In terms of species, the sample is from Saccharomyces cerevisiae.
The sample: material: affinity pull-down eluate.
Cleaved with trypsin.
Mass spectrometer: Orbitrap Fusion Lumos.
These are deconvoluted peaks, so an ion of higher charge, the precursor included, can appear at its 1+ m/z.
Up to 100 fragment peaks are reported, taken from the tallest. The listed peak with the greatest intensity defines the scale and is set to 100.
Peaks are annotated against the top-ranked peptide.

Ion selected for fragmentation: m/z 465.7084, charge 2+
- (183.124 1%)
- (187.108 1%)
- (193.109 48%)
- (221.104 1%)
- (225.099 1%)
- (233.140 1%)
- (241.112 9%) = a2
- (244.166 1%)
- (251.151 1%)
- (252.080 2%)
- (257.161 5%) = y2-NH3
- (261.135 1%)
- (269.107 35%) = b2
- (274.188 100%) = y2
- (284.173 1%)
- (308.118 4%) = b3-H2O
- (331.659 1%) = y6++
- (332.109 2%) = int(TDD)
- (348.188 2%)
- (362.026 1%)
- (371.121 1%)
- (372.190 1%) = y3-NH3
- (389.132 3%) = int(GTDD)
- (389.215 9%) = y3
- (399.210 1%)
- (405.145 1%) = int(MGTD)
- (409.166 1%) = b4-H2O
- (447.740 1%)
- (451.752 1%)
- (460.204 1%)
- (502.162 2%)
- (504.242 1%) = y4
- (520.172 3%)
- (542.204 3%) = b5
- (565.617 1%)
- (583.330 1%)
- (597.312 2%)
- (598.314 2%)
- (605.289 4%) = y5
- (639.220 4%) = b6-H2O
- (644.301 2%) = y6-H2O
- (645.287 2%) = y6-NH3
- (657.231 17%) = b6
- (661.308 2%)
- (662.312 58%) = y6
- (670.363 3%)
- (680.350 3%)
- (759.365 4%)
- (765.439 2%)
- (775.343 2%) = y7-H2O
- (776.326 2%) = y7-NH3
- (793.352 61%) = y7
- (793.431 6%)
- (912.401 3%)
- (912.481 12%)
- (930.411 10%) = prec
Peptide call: HMGTDDVR, 99%
Elemental formula: C36H59N13O14S
Monoisotopic mass: 929.4025 Da
Precursor error: -0.3 ppm
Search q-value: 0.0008
Source protein: Large ribosomal subunit protein eL31A (RPL31A, P0C2H8)
Precursor neutral mass: 929.402 Da
Termini: one end was not made by the enzyme